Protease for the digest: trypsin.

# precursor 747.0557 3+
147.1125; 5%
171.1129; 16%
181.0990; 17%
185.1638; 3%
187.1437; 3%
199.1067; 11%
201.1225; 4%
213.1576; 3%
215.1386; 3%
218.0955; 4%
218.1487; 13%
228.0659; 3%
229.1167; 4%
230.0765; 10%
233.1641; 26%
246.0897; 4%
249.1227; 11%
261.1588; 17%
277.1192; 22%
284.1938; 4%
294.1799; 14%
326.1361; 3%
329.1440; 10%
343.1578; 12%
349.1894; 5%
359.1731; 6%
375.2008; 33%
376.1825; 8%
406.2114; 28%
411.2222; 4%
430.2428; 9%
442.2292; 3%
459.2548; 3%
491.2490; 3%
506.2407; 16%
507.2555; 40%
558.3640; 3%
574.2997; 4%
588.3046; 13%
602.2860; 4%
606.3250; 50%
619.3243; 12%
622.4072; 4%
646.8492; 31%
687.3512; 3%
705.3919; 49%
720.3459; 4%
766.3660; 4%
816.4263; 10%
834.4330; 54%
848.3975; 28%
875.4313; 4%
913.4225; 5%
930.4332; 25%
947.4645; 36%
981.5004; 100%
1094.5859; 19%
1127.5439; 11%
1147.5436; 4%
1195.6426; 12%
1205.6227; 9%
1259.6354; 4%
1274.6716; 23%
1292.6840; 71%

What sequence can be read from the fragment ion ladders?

The uncharged mass of the precursor at m/z 747.0557 (3+) is 2238.145 Da.

The y series is read from the C-terminus and starts from water plus a proton (19.018):
y1 147.1125: +128.0947 = K
y2 218.1487: +71.0362 = A
y3 349.1894: +131.0407 = M
y4 406.2114: +57.0220 = G
y5 507.2555: +101.0441 = T
y6 606.3250: +99.0695 = V
y7 705.3919: +99.0669 = V
y8 834.4330: +129.0411 = E
y9 981.5004: +147.0674 = F
y10 1094.5859: +113.0855 = L/I
y11 1195.6426: +101.0567 = T
y12 1292.6840: +97.0414 = P
Taking the last y ion from MH+ leaves 946.47 = residues not identified by this step

In the b series, reading runs from the N-terminus and begins at a proton (1.007):
b2 261.1588: +260.1515 = a gap that fits F + L/I (order open)
b3 375.2008: +114.0420 = N
b4 506.2407: +131.0399 = M
b5 619.3243: +113.0836 = L/I
b7 848.3975: +229.0732 = a gap that fits D + N (order open)
b8 947.4645: +99.0670 = V

These steps get as far as <gap 260.1515>NML<gap 229.0732>VPTLFEVVTGMAK, leaving the gaps open. L is written for L/I.

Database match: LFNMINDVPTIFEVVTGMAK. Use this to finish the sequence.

260.1515: LF, 260.152 by calculation
229.0732: ND, 229.070 by calculation
The whole peptide comes to 2238.143 Da, against 2238.145 measured.

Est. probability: 99%
Fragment annotation: {"147.11": "y1", "171.11": "int(PT-CO)", "187.14": "int(TI-CO)", "199.11": "int(PT)", "201.12": "y2-NH3", "215.14": "int(TI)", "218.10": "int(NM-CO)", "218.15": "y2", "229.12": "int(EV)", "230.08": "int(ND)", "233.16": "a2", "246.09": "int(NM)", "249.12": "int(FE-CO)", "261.16": "b2", "277.12": "int(FE)", "329.14": "int(NDV)", "343.16": "int(IND)", "349.19": "y3", "359.17": "int(NMI)", "375.20": "b3", "376.18": "int(FEV)", "406.21": "y4", "442.23": "int(INDV)", "459.25": "int(PTIF)", "491.25": "y9^2", "506.24": "b4", "507.26": "y5", "606.33": "y6", "619.32": "b5", "646.85": "y12^2", "705.39": "y7", "816.43": "y8-H2O", "834.43": "y8", "848.40": "b7", "930.43": "b8-NH3", "947.46": "b8", "981.50": "y9", "1094.59": "y10", "1127.54": "b10-H2O", "1195.64": "y11", "1274.67": "y12-H2O", "1292.68": "y12"}